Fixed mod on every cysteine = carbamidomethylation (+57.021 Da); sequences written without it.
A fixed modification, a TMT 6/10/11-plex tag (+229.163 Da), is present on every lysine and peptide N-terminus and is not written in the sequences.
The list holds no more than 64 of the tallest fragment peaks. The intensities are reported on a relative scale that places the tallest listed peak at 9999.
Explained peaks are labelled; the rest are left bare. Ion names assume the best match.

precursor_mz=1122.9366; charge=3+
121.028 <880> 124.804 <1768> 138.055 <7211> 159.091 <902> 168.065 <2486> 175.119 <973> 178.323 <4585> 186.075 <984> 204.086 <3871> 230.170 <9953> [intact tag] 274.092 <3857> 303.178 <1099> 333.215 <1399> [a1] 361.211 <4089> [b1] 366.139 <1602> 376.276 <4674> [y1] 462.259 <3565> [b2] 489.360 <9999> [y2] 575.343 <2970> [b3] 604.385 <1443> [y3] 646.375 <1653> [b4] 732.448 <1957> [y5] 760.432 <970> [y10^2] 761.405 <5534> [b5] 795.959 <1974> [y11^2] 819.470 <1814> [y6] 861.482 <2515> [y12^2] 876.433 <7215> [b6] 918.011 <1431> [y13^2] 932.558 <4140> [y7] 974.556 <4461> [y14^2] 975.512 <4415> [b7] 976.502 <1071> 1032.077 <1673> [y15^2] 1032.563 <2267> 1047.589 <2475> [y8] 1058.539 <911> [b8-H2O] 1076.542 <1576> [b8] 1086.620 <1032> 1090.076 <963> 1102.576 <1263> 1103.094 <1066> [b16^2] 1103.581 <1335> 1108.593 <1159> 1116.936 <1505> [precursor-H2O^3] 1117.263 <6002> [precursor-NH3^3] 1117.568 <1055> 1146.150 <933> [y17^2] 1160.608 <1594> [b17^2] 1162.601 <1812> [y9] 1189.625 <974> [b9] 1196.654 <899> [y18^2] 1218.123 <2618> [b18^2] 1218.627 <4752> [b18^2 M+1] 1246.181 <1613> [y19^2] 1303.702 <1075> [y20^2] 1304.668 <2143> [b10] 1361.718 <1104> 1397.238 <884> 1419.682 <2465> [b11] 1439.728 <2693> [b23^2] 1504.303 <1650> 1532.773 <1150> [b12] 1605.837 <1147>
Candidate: MTLADDVTLDDLIMAKDDLSGADIK
Reliability: 99%
Formula: C137[13C]12H251N30[15N]3O49S2
Intensity explained: 72%
Cleavages seen: 23 of 24
Residues the ladder does not order: G21-A22

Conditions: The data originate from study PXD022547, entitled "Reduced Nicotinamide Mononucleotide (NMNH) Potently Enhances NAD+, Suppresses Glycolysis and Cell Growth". Source species: Homo sapiens. Sample conditions: material: cultured cells. The proteins underwent trypsin digestion. Mass spectrometer Orbitrap Fusion Lumos, fragmentation HCD.